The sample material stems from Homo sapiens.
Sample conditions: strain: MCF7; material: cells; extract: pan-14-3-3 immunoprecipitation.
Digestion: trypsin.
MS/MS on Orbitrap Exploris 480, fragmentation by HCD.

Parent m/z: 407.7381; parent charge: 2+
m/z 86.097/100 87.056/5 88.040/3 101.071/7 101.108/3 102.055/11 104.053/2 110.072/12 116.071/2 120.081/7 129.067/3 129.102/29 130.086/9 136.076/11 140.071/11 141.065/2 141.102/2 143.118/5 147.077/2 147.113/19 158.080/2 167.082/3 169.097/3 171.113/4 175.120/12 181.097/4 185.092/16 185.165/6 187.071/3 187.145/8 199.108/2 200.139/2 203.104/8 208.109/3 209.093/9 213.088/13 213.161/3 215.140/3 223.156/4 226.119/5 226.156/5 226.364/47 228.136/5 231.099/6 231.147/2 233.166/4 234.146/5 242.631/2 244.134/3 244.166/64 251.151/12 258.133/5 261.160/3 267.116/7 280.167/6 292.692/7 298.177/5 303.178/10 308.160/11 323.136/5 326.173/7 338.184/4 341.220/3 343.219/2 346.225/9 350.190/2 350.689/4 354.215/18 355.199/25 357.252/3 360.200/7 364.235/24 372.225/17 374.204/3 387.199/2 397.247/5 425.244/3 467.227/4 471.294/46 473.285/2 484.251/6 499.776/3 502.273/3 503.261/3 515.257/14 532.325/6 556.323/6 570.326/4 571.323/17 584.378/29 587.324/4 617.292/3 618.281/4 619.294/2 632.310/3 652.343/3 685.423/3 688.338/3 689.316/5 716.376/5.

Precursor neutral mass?
The value is 813.462 Da, the product of (m/z − 1.00728) and 2.

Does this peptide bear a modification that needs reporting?
Negative.

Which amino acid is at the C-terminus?
K (lysine).

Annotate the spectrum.
y1	147.113
y2	244.166
y3	372.225
y4	471.294
y5	584.378
y5 2+	292.692
y6	685.423
y6 2+	343.219
b2	231.099
y1-H2O	129.102
y1-NH3	130.086
y2-H2O	226.156
y3-H2O	354.215
y3-NH3	355.199
b2-H2O	213.088
b3-H2O	326.173
b4-H2O	425.244
a1	102.055
a2	203.104
int IV-CO	185.165
int TI-CO	187.145
int VQ-CO	200.139
int IV	213.161
int TI	215.140
int QP	226.119
int VQ	228.136
int IVQ	341.220
imm L/I	86.097
imm Q	101.071
imm K	101.108

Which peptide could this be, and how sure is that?
ETIVQPK
How sure: very high, 99%

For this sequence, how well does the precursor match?
Referenced to the computed m/z of 407.7371, the error is +2.5 ppm.

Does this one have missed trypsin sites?
No missed cleavages.

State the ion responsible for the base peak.
You are looking at imm L/I at m/z 86.097, which corresponds to the immonium ion of leucine or isoleucine.

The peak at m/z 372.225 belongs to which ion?
At m/z 372.225: y3, corresponding to the last 3 residues (QPK), charge 1+.